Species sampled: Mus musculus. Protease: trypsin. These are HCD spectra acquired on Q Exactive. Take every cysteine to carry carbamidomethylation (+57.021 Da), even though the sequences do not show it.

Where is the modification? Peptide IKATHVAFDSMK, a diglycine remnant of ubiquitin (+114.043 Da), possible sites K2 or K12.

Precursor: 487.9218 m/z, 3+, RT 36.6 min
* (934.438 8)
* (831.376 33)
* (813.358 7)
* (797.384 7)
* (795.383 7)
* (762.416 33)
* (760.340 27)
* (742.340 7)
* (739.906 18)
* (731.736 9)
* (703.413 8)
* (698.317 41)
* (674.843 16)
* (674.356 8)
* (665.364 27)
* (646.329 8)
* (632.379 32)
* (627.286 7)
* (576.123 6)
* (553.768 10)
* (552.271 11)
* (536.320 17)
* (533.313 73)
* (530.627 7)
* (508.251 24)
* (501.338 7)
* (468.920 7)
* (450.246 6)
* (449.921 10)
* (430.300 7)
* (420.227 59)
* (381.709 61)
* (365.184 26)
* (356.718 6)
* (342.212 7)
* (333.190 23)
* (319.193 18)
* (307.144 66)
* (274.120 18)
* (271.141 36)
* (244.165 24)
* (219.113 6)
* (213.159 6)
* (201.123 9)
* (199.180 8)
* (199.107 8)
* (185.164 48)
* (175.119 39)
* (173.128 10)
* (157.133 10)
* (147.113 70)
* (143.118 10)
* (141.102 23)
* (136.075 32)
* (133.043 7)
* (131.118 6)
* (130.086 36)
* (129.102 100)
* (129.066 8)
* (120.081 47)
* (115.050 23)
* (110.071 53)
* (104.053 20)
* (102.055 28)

On the basis of y1 at 147.113, b5 at 665.364 and y6 at 698.317, the site that fits is K2, not K12. With the modification at K2, the peptide reads IK[GG]ATHVAFDSMK.

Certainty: confident
Fragment assignments:
104.053 imm(M)
110.071 imm(H)
120.081 imm(F)
129.102 y1-18
130.086 y1-17
147.113 y1
333.190 b5(2+)
365.184 y3
553.768 y10(2+)
627.286 y5
665.364 b5
674.843 y11(2+)
698.317 y6
797.384 y7
934.438 y8